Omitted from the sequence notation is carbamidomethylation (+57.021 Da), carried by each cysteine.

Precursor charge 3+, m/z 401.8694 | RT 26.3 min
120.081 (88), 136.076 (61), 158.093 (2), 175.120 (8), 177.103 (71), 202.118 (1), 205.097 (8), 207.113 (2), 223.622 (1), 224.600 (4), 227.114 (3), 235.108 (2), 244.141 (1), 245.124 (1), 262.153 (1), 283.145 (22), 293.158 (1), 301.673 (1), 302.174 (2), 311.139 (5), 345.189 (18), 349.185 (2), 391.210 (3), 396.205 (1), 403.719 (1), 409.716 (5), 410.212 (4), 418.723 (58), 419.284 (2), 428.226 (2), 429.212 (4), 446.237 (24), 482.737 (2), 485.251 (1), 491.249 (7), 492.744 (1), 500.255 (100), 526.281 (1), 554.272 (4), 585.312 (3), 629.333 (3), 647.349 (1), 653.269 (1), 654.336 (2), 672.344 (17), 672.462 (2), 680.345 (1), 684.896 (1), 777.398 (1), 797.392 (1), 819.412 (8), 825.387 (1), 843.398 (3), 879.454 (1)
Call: GFYFSRP[Oxidation]ASR (moderate)
Observed mass: 1202.586 Da
Assigned peaks:
120.081 → immonium F
136.076 → immonium Y
158.093 → y1-NH3
175.120 → y1
177.103 → a2
205.097 → b2
207.113 → int FS-CO
223.622 → y4++
235.108 → int FS
244.141 → y2-H2O
245.124 → y2-NH3
262.153 → y2
283.145 → int FY-CO
293.158 → y5-NH3++
301.673 → y5++
311.139 → int FY
345.189 → y6++
391.210 → int FSR
409.716 → y7-H2O++
410.212 → y7-NH3++
418.723 → y7++
428.226 → y4-H2O
429.212 → y4-NH3
446.237 → y4
491.249 → y8-H2O++
500.255 → y8++
554.272 → int YFSR
585.312 → y5-NH3
672.344 → y6-NH3
819.412 → y7-NH3

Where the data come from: Taxonomy: Homo sapiens. Proteins were digested with trypsin. MS instrument: Q Exactive HF | fragmentation: HCD.